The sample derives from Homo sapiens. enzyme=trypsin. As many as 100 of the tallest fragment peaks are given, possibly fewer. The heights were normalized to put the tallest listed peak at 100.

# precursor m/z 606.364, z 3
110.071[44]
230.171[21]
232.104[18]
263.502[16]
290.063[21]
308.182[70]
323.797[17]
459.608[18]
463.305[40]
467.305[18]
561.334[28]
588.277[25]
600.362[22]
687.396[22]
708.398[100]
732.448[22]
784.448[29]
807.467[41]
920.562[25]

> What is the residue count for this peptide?
Number of residues: 12.

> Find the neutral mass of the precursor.
Computed: 1816.070 Da. Method: (m/z − 1.00728) × 3.

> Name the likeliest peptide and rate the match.
[+229.1629]-LSMFVLLPSHSK[+229.1629]
Reliability: almost certain, 99%

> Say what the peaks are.
110.07	imm(H)
230.17	tag ion
463.31	y2
561.33	b3
600.36	y3
687.40	y4
708.40	b4
784.45	y5
807.47	b5
920.56	b6

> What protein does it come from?
Serpin B12 (SERPINB12, Q96P63), residues 252 to 263.